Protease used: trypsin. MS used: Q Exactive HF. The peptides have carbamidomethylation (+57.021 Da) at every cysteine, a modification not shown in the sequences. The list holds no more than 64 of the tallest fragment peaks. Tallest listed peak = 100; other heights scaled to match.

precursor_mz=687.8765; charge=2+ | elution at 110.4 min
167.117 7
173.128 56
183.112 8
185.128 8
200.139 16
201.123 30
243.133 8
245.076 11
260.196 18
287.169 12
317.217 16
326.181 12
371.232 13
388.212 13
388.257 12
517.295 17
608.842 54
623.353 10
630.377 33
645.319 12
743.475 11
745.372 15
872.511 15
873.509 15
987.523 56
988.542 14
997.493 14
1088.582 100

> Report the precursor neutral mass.
1373.738 Da, found by subtracting 1.00728 from the m/z and multiplying the difference by 2.

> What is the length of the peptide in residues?
A total of 12 residues.

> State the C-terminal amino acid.
It is lysine (K).

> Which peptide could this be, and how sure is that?
SAKTDEILEQLK
Assignment confidence: 0.99

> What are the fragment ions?
1088.582 -> y9, 987.523 -> y8, 608.842 -> y10^2, 630.377 -> y5, 260.196 -> y2, 517.295 -> y4, 200.139 -> internal AK, 873.509 -> y7 M+1, 745.372 -> b7, 872.511 -> y7, 388.212 -> b4, 371.232 -> y3-NH3, 388.257 -> y3, 287.169 -> b3, 743.475 -> y6, 245.076 -> internal DE, 243.133 -> internal EI